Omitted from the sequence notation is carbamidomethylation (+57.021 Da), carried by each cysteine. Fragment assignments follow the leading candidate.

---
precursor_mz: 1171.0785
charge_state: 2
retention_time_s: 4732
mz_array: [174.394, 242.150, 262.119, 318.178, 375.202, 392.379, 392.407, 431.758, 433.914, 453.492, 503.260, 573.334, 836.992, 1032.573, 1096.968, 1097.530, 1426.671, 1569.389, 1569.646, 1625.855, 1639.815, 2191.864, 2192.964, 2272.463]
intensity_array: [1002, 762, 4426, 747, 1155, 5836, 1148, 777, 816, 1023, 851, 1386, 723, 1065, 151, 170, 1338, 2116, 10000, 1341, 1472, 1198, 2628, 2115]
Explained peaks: y(5)+ 573.33, y(19)++ 1097.53, b(2)+ +FN 262.12, b(3)+ +L 375.20, b(4)+ +Q 503.26
ID: FNLQAQLTSLQMDYDNLQAK
Certainty: 90%
Other possibilities: none found
Mods: none | Chemical formula: C102H161N27O34S | Precursor error: +0.2 ppm | Share of listed intensity explained: 18% | Cleavages seen: 5 of 19 | Observed mass: 2340.142 Da | Order taken from the database: A5-D15, N16-K20

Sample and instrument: Sample organism: Schistosoma mansoni. Recorded for this sample: material: esophageal fragment of adult worm; time: adult, 45 days after mouse infection. Cleavage enzyme: trypsin. Instrument used: Q Exactive HF.